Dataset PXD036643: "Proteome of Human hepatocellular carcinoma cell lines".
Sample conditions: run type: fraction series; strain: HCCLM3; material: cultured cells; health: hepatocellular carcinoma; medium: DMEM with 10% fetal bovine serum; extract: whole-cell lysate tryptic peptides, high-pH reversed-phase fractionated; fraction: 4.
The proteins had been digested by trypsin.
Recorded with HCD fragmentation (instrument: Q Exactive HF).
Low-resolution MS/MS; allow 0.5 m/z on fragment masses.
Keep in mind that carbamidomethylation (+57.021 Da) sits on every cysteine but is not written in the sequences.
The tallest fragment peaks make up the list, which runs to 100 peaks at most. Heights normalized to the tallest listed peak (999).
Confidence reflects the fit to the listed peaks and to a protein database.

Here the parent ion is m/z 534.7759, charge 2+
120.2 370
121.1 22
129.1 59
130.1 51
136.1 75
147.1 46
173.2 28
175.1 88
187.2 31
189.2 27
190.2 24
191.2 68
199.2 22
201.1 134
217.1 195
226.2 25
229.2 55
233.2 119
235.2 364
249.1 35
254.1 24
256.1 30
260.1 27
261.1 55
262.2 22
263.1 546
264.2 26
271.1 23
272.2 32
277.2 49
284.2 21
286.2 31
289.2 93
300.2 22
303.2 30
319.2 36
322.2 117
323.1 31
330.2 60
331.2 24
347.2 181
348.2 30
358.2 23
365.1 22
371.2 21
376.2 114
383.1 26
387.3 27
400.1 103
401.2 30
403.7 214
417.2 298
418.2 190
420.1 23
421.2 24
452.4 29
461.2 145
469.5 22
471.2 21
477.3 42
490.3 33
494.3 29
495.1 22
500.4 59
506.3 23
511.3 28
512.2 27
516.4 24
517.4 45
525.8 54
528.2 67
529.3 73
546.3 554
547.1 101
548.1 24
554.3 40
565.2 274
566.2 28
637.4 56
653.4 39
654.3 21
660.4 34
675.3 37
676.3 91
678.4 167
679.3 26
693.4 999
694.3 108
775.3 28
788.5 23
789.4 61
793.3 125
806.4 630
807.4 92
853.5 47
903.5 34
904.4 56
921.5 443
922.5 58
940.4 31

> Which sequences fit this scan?
FDLFENRK (prob. 99%)

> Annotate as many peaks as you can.
| m/z | ion |
|---|---|
| 129.1 | y1-H2O |
| 147.1 | y1 |
| 235.2 | a2 |
| 263.1 | b2 |
| 286.2 | y2-NH3 |
| 303.2 | y2 |
| 347.2 | y5++ |
| 358.2 | b3-H2O |
| 376.2 | b3 |
| 403.7 | y6++ |
| 417.2 | y3 |
| 461.2 | y7++ |
| 528.2 | y4-H2O |
| 529.3 | y4-NH3 |
| 546.3 | y4 |
| 547.1 | y4 M+1 |
| 675.3 | y5-H2O |
| 676.3 | y5-NH3 |
| 693.4 | y5 |
| 694.3 | y5 M+1 |
| 788.5 | y6-H2O |
| 789.4 | y6-NH3 |
| 806.4 | y6 |
| 807.4 | y6 M+1 |
| 903.5 | y7-H2O |
| 921.5 | y7 |

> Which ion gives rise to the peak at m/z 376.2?
It is b3 at m/z 376.2: the first 3 residues (FDL), charge 1+.

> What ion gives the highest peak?
The peak at m/z 693.4 is y5: the last 5 residues (FENRK), charge 1+.

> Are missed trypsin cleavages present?
n = 1; after R7.